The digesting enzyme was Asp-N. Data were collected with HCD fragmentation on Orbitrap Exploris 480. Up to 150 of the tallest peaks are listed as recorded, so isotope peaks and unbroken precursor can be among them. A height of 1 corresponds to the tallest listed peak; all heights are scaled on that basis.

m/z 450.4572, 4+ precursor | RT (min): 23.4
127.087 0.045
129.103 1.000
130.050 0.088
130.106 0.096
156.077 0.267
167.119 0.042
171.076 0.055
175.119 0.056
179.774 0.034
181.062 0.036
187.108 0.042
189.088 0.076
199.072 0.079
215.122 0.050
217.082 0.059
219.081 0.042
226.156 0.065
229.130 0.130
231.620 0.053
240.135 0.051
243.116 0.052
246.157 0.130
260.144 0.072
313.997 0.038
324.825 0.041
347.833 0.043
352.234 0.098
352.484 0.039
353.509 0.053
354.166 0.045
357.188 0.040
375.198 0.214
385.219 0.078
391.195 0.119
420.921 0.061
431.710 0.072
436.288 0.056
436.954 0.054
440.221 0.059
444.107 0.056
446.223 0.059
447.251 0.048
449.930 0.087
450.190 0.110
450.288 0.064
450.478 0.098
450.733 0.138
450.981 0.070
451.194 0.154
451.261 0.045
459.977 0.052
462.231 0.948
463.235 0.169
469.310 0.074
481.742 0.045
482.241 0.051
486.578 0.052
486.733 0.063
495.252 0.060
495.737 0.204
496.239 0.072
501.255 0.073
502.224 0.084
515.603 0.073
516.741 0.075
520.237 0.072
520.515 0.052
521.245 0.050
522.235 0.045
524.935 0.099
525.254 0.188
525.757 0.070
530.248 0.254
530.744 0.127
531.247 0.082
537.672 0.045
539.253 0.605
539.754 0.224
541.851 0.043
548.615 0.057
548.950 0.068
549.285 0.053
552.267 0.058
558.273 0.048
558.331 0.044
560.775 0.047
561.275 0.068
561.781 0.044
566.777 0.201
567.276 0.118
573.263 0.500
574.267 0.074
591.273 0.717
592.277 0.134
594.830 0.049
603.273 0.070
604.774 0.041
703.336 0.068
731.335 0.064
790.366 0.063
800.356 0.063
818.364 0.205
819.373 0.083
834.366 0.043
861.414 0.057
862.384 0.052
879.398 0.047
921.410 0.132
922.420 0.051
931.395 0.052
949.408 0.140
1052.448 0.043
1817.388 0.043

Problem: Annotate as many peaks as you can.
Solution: 246.157 (y2 +RA) | 375.198 (y3 +E) | 462.231 (y4 +S) | 231.620 (y4++) | 591.273 (y5 +E) | 260.144 (b2 +KM) | 431.710 (b7++) | 495.737 (b8++ +Q) | 539.253 (b9++ +S) | 604.774 (b10++ +M) | 229.130 (y2-NH3) | 357.188 (y3-H2O) | 573.263 (y5-H2O) | 243.116 (b2-NH3) | 486.733 (b8-H2O++) | 530.248 (b9-H2O++) | 189.088 (SE-CO internal) | 199.072 (SE-H2O internal) | 217.082 (SE internal) | 219.081 (MS internal) | 502.224 (ESER internal) | 463.235 (y4 isotope) | 496.239 (b8++ isotope) | 539.754 (b9++ isotope) | 574.267 (y5-H2O isotope) | 592.277 (y5 isotope)

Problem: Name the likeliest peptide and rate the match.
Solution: {"KMSETERQSMESERA": "very high"}

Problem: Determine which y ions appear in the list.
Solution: y2, y3, y4 and y5.

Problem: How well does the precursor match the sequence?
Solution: The calculated m/z comes out at 450.4569, for an error of +0.6 ppm.